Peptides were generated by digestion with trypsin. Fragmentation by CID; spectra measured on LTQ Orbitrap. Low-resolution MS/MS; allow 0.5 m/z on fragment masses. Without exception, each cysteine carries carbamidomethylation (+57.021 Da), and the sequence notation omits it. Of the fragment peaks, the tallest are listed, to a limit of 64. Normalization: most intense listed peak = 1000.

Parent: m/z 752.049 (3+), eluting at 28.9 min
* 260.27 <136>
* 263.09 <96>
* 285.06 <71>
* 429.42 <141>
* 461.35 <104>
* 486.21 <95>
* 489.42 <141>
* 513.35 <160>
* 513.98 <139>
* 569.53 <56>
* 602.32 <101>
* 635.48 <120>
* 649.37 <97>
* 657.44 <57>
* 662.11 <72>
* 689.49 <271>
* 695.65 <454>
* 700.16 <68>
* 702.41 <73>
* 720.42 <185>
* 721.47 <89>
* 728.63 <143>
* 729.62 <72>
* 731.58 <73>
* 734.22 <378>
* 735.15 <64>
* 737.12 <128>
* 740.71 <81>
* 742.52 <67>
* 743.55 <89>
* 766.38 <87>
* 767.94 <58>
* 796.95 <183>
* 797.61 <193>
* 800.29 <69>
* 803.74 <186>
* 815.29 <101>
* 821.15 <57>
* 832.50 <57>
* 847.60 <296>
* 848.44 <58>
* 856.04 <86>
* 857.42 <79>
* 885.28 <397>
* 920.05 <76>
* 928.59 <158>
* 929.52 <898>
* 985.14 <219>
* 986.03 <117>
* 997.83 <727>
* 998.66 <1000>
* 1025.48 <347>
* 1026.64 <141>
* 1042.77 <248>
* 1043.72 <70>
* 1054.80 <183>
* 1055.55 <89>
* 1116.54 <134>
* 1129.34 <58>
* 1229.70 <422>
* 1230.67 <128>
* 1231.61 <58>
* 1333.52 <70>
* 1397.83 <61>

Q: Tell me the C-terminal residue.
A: Lysine, written K.

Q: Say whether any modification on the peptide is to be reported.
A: No, there is none to report.

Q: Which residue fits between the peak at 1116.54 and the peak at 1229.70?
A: The gap is 113.16, which matches leucine or isoleucine (L/I), residue mass 113.08.

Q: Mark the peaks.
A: 260.27 = y2 +LK, 649.37 = y5 +YPE, 720.42 = y6 +A, 857.42 = y7 +H, 928.59 = y8 +A, 1025.48 = y9 +P, 513.35 = y9^2, 635.48 = y11^2 +ML, 700.16 = y12^2 +E, 728.63 = y13^2 +G, 796.95 = y14^2 +H, 847.60 = y15^2 +T, 657.44 = y17^3 +IY, 1042.77 = y18^2 +N, 695.65 = y18^3, 285.06 = b3 +GIN, 1116.54 = b10, 1229.70 = b11 +L, 1397.83 = b13 +PA, 767.94 = b14^2 +H, 803.74 = b15^2 +A, 885.28 = b16^2 +Y, 997.83 = b18^2 +PE, 1054.80 = b19^2 +L, 702.41 = y6-18, 920.05 = y16-18^2, 486.21 = y4 or y13^3, 721.47 = y6 M+1, 1026.64 = y9 M+1, 1230.67 = b11 M+1

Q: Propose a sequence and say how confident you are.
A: GINIYTHGEMLPAHAYPELK
Probability: 99%

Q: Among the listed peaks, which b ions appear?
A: b3, b10, b11, b13, b14, b15, b16, b18 and b19.

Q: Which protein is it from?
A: Hydroxylamine reductase (hcp_1, A0A1F2PKQ6, Acetobacterium wieringae), residues 228 to 247; number of other genes with the same peptide: 1.

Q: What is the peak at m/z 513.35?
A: The ion at m/z 513.35 is y9^2, corresponding to the last 9 residues (PAHAYPELK), charge 2+.

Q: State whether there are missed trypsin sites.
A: Zero missed sites.